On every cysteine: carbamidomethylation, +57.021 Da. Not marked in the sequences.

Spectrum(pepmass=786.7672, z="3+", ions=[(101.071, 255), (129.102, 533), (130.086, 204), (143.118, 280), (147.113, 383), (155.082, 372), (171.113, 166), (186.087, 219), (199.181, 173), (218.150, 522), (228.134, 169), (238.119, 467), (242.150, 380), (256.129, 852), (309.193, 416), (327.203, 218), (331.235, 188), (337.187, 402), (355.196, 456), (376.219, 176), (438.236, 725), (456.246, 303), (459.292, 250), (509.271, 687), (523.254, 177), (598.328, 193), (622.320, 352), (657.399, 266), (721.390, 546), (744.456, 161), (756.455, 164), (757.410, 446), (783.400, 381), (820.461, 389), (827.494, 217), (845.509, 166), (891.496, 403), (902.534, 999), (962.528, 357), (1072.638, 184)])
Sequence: GKDETLLIQGGSSGIGTTAIQIAK [very likely, 90%]
Modifications: none
Monoisotopic mass: 2357.2802 Da
Precursor mass error: -0.2 ppm
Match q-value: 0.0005
Organism: Cupriavidus necator
Observed mass: 2357.280 Da
Interpreted peaks: y1 at 147.113 | y2 at 218.150 | y3 at 331.235 | y4 at 459.292 | y7 at 744.456 | y8 at 845.509 | y9 at 902.534 | y11 at 1072.638 | b7 at 757.410 | y1-H2O at 129.102 | y1-NH3 at 130.086 | y8-H2O at 827.494 | internal GIG at 228.134 | imm. Q at 101.071

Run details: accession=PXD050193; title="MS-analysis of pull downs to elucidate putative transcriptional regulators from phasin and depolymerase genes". Derived from Cupriavidus necator H16. Biotinylated promoter DNA on streptavidin magnetic beads pulled down proteins from French-press lysates. Eluates were separated by SDS-PAGE, then in-gel reduced, alkylated and trypsin-digested, and desalted on C18 StageTips. Analysis used a 50 cm C18 nanoLC column on a Q Exactive HF, DDA top10 HCD. Sample details: strain: Re2058/pCB113 (derived from H16); material: promoter pull-down eluate from crude protein extract; medium: mineral salts medium with canola oil and urea; treatment: promoter DNA pull-down. The digesting enzyme was trypsin. Note that the instrument was Q Exactive HF. Charge deconvolution was applied to those fragments whose charge was readable.